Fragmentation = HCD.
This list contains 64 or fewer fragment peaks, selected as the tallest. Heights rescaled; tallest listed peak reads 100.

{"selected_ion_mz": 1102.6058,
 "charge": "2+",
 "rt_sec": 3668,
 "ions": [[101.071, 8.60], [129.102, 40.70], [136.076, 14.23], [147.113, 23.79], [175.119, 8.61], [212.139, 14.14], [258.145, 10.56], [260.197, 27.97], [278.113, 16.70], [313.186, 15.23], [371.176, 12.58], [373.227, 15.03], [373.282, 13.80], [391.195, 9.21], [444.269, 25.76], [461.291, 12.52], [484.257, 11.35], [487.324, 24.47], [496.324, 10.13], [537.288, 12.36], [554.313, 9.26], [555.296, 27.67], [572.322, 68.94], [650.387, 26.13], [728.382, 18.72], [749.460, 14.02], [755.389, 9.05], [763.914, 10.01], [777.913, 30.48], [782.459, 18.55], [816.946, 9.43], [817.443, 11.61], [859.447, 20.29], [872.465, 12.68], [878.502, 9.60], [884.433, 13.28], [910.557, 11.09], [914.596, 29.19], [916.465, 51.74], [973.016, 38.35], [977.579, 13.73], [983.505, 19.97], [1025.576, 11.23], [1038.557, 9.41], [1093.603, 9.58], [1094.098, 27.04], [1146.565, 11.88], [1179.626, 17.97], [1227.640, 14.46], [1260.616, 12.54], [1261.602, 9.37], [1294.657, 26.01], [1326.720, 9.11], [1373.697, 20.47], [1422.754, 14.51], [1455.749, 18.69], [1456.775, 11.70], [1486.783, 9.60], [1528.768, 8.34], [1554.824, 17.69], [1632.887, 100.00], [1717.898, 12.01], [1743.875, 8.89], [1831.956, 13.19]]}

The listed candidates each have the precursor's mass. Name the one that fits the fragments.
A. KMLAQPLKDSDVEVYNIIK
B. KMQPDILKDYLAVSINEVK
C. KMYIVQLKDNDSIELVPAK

It's A: KMLAQPLKDSDVEVYNIIK.

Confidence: 0.99
What each peak is: 1632.89 y14; 572.32 b5; 916.47 b16(2+); 129.10 y1-18; 973.02 b17(2+); 777.91 b14(2+); 260.20 y2; 555.30 b5-17; 1094.10 p-17(2+); 650.39 y5; 1294.66 y11; 444.27 b4; 487.32 y4; 147.11 y1; 859.45 b15(2+); 728.38 b13(2+); 1455.75 b13; 782.46 b7; 1179.63 y10; 1554.82 b14; 278.11 internal YN; 313.19 internal LAQ; 373.23 b3; 1422.75 y12; 1227.64 b11; 136.08 imm Y; 749.46 y6; 373.28 y3; 977.58 y8; 872.47 y15-17(2+); 1717.90 b15; 817.44 y14(2+) 13C; 1025.58 b9; 910.56 b8; 878.50 y7; 1093.60 p-18(2+); 816.95 y14(2+); 1038.56 y18(2+); 554.31 b5-18; 391.20 internal YNI; 1326.72 b12; 101.07 imm Q